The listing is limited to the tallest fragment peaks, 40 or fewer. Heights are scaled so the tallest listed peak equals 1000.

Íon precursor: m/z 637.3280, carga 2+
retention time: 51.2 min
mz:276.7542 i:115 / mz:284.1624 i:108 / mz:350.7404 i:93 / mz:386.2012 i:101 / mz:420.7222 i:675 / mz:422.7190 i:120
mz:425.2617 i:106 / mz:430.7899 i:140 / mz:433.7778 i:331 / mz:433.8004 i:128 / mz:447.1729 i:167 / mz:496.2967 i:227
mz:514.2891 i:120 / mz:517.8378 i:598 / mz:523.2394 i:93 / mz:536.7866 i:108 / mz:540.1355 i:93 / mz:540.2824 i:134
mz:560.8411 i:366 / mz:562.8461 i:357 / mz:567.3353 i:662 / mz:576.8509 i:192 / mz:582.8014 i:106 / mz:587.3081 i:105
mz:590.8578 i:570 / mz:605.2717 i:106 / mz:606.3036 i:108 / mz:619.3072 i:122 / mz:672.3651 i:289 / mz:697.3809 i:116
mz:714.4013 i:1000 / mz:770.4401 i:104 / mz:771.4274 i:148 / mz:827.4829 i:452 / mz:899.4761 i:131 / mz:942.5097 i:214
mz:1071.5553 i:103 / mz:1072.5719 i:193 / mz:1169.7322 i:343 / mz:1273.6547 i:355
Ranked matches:
  TTEDLFAAIHR 0.99
Modifications: none | Elemental formula: C56H88N16O18 | Theoretical neutral mass: 1272.6463 Da | Precursor mass error: -3.8 ppm | Matched intensity: 35% | Bond coverage: 7 of 10 | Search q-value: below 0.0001 | Species: Bos taurus | Measured neutral mass: 1272.641 Da | Order taken from the database: I9-R11
Fragment matches:
m/z 425.2617: y3
m/z 496.2967: y4
m/z 567.3353: y5
m/z 714.4013: y6
m/z 827.4829: y7
m/z 942.5097: y8
m/z 1071.5553: y9
m/z 447.1729: b4
m/z 697.3809: y6-NH3
m/z 1273.6547: p

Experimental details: Organism(s): Bos taurus. The study compares the proteome of bovine embryos developed in vivo (recovered from superovulated, inseminated donors) with embryos produced in vitro, to assess the maternal contribution to early development. Pools of 4 grade-1 embryos at five stages (4-6 cell, 8-12 cell, morula, compact morula, blastocyst) were analysed by label-free quantitative nanoLC-MS/MS, with 3-4 pools per origin and stage. Sample conditions: material: pool of 4 embryos; time: 8-12 cell stage. Protein digestion was performed with trypsin. What were the spectra measured on? timsTOF.